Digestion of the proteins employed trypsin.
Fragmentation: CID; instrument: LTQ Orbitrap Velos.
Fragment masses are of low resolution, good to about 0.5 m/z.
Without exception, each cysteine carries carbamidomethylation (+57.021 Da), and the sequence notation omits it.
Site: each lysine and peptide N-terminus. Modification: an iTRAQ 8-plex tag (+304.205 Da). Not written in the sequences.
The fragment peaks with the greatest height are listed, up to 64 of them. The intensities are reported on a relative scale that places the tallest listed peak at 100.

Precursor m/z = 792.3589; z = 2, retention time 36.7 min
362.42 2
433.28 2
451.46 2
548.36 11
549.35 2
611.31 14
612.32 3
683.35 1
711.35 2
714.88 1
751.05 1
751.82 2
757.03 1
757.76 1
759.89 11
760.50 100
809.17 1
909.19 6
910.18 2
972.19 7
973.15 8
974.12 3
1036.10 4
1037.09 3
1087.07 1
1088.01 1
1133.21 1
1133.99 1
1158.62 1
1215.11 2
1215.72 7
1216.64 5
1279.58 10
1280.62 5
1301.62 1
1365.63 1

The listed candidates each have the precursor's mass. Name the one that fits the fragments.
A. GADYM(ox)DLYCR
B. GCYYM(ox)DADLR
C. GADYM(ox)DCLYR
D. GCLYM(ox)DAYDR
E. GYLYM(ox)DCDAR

Answer: C
How many b and y ions does each candidate match? 7 for A, 2 for B, 9 for C, 2 for D and 2 for E.

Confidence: almost certain, 99%
Fragment annotation: y_4 at 611.31 | b_3 at 548.36 | b_6 at 973.15 | y_4 13C at 612.32 | b_6 13C at 974.12 | b_3 13C at 549.35